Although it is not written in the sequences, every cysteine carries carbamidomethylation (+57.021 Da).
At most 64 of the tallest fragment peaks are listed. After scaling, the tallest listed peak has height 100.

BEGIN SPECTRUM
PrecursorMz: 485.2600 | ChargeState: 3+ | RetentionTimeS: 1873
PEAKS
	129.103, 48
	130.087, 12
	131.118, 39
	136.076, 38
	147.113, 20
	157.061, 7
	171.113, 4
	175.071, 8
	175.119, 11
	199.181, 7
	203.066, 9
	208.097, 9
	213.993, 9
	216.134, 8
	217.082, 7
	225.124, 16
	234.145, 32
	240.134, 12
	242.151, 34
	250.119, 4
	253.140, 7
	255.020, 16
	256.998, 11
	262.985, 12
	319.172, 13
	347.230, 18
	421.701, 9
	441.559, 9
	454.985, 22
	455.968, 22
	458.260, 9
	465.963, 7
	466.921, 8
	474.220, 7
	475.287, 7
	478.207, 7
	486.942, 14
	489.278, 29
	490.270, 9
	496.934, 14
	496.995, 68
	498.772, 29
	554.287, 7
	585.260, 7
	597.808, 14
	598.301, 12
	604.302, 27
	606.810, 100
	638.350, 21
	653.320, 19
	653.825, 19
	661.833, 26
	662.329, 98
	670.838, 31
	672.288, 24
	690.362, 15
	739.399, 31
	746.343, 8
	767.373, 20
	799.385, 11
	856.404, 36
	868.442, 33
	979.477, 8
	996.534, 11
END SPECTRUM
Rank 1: LQSEKETYQLSK
Conf.: fairly confident
Formula: C63H104N16O23; Calculated monoisotopic mass: 1452.7460 Da; Mass error: +8.3 ppm; Share of listed intensity explained: 55%; Organism: Homo sapiens; Measured neutral mass: 1452.758 Da; Residues the ladder does not order: S3-E4
Labelled peaks:
* 147.113 = y_1
* 234.145 = y_2
* 347.230 = y_3
* 475.287 = y_4
* 638.350 = y_5
* 739.399 = y_6
* 868.442 = y_7
* 996.534 = y_8
* 498.772 = y_8(2+)
* 606.810 = y_10(2+)
* 670.838 = y_11(2+)
* 242.151 = b_2
* 979.477 = b_8
* 129.103 = y_1-H2O
* 130.087 = y_1-NH3
* 216.134 = y_2-H2O
* 458.260 = y_4-NH3
* 554.287 = y_9-H2O(2+)
* 597.808 = y_10-H2O(2+)
* 598.301 = y_10-NH3(2+)
* 661.833 = y_11-H2O(2+)
* 662.329 = y_11-NH3(2+)
* 225.124 = b_2-NH3
* 799.385 = b_7-NH3
* 217.082 = internal SE
* 474.220 = internal SEKE
* 136.076 = Y immonium

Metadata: Sample source (organism): Homo sapiens. The fragmentation method was HCD.